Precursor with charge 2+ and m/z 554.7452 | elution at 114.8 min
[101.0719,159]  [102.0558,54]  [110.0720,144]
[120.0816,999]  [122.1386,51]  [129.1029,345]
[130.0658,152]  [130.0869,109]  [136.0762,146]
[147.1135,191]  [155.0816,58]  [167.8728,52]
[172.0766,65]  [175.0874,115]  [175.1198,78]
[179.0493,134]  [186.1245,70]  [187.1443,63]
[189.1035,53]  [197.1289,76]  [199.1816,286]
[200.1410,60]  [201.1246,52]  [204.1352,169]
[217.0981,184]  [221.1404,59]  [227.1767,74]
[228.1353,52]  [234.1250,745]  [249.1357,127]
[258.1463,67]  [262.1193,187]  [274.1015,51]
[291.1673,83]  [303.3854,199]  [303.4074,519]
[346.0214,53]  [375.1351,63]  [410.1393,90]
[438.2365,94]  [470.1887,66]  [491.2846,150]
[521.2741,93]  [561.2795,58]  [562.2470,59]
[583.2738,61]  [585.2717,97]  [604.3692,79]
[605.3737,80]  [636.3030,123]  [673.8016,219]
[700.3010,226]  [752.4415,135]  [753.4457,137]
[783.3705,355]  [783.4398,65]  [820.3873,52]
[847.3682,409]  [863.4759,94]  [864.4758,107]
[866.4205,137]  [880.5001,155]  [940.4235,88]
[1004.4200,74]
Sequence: NFFDM[Oxidation]FSGK
Estimated confidence: 99%
Elemental formula: C51H69N11O15S
Mass error: +5.7 ppm
Explained intensity: 46%
Backbone bonds with an ion: 7 of 8
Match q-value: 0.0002
Source protein: Hydroxysteroid dehydrogenase-like protein 2 (Hsdl2, Q9VB10)
Organism: Drosophila melanogaster
Labelled peaks: 147.1135 [y(1) +K]; 204.1352 [y(2) +G]; 291.1673 [y(3) +S]; 438.2365 [y(4) +F]; 585.2717 [y(5) +M[Oxidation]]; 700.3010 [y(6) +D]; 847.3682 [y(7) +F]; 262.1193 [b(2) +NF]; 129.1029 [y(1)-H2O]; 130.0869 [y(1)-NH3]; 186.1245 [y(2)-H2O]; 521.2741 [y(5)-CH4SO]; 636.3030 [y(6)-CH4SO]; 783.3705 [y(7)-CH4SO]; 234.1250 [a(2)]; 410.1393 [internal FDM[Oxidation]]; 120.0816 [immonium F]

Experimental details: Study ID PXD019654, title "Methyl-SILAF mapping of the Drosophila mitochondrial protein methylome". Material from Drosophila melanogaster was analysed. Enzyme used for proteolysis: trypsin. Tandem mass spectra were obtained by HCD.